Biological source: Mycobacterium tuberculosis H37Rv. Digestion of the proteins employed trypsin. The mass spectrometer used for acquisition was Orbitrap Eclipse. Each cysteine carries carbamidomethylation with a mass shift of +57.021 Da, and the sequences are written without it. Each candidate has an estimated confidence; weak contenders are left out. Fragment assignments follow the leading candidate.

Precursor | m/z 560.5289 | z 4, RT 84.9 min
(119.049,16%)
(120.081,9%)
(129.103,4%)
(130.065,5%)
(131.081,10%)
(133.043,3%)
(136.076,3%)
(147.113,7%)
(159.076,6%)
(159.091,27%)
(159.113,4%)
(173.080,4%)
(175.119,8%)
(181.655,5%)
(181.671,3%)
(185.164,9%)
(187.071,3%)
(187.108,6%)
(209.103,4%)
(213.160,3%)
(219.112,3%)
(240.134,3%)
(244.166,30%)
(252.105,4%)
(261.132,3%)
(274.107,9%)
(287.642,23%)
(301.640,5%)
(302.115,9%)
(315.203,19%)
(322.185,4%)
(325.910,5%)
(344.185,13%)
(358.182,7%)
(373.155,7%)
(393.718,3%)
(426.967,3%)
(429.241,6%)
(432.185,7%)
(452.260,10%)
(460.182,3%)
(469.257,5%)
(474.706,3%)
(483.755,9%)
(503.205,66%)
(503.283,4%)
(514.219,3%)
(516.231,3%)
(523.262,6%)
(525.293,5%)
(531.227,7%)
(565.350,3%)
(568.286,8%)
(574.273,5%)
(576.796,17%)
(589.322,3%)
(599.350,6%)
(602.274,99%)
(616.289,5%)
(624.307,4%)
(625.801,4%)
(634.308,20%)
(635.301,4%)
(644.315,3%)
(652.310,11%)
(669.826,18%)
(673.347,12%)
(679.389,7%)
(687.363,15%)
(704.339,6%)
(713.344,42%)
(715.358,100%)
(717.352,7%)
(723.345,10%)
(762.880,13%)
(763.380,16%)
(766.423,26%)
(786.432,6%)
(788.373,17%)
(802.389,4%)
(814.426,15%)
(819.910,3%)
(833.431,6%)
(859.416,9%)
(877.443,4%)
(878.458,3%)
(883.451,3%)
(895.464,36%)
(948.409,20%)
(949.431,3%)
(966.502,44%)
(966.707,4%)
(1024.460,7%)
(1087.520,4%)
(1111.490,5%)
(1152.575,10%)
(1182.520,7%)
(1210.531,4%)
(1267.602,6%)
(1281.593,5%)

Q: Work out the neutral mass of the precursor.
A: From (m/z − 1.00728) × 4 we get 2238.086 Da.

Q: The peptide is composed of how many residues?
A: It has 20 residues.

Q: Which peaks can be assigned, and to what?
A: 129.103 = y1-H2O; 131.081 = internal SA-CO; 133.043 = Imm-C(cam); 147.113 = y1; 159.076 = internal SA; 159.091 = Imm-W; 159.113 = internal VS-CO; 185.164 = internal VL-CO; 187.071 = internal AD; 187.108 = internal VS; 209.103 = internal HA; 213.160 = internal VL; 244.166 = y2; 252.105 = b4++; 301.640 = b5++; 302.115 = internal DW; 315.203 = y3; 322.185 = internal LHA; 358.182 = b6++; 452.260 = y4; 460.182 = internal SADW; 483.755 = y9++; 503.205 = b4; 565.350 = y5; 568.286 = y10-NH3++; 576.796 = y10++; 602.274 = b5; 625.801 = y11-NH3++; 634.308 = y11++; 669.826 = y12++; 679.389 = y6; 687.363 = a6; 704.339 = y13-H2O++; 713.344 = y13++; 715.358 = b6; 762.880 = y14++; 763.380 = y14++ isotope; 766.423 = y7; 786.432 = a7; 814.426 = b7; 883.451 = b8-H2O; 895.464 = y8; 966.502 = y9; 1087.520 = b10; 1152.575 = y10; 1267.602 = y11

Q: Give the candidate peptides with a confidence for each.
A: ARCDVLVSADWAESNLHAPK (0.99)